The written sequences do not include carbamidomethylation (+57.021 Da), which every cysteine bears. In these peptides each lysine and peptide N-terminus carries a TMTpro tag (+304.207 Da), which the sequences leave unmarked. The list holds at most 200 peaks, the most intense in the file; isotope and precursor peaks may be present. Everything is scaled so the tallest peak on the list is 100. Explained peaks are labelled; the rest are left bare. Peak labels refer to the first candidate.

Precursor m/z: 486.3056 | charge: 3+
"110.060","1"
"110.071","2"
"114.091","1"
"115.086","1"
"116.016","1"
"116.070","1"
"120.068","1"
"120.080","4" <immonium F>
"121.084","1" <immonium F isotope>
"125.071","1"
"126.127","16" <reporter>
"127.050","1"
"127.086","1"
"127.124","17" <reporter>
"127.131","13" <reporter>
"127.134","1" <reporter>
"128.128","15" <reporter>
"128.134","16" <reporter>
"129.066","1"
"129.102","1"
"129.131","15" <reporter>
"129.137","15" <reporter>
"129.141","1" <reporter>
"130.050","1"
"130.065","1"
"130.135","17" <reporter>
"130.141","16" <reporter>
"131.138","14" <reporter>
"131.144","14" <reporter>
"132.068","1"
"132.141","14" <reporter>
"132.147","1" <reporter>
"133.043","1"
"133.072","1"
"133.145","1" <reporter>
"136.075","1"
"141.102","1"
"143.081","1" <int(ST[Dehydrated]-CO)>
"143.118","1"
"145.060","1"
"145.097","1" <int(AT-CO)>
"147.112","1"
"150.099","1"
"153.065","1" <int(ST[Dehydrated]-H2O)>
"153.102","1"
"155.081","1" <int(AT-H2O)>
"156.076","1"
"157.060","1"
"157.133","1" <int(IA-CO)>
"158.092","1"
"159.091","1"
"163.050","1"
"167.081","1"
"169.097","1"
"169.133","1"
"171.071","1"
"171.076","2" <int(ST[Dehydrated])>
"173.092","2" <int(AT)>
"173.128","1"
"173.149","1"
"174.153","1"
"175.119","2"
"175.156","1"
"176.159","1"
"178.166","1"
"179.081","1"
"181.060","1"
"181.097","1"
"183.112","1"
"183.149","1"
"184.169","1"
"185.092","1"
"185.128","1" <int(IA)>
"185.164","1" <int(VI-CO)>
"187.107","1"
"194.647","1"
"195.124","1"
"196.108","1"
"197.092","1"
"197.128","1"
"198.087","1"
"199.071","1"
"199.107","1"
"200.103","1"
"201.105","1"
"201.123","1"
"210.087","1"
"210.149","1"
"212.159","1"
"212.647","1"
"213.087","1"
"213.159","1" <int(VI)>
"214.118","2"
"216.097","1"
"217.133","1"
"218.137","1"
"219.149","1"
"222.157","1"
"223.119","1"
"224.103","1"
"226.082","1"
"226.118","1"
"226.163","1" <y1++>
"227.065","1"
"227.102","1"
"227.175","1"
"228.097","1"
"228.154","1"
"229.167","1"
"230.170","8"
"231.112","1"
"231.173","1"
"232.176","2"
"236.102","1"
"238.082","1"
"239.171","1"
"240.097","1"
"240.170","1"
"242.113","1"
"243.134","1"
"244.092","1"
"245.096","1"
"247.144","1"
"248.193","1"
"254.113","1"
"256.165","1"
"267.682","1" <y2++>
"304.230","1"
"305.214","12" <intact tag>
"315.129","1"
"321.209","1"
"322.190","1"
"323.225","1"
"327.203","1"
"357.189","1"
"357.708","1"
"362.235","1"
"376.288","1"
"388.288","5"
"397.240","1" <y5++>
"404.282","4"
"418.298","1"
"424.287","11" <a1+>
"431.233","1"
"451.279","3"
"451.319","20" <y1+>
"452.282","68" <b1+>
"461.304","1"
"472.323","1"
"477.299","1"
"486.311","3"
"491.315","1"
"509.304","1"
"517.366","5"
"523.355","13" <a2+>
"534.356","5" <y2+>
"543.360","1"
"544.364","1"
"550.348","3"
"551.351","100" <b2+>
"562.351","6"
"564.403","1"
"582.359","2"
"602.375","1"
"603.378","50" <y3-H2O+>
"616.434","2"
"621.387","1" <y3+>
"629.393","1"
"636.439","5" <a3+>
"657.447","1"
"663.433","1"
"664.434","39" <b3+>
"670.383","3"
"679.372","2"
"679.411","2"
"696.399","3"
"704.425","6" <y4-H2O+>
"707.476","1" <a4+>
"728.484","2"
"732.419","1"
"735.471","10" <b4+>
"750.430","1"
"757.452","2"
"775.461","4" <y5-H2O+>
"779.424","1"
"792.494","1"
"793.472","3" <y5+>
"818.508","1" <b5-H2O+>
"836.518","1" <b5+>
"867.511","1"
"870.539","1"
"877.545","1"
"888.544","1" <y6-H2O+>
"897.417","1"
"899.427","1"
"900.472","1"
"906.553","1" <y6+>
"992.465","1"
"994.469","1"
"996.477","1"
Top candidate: FVIATST[Dehydrated]K
Assignment confidence: strong
Lower-ranked matches: none found
Mods: dehydration on T7; Molecular formula: C56[13C]14H115N11[15N]4O17; Precursor mass error: +0.2 ppm; Backbone bonds with an ion: 7 of 7; Protein: Large ribosomal subunit protein eL6 (Rpl6, P47911); Taxon: Mus musculus

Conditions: Sample organism: Mus musculus. Sample details: material: chondrocytes; extract: total protein (unenriched); fraction: 10. Proteins were subjected to digestion with trypsin. These spectra were measured on Orbitrap Fusion Lumos.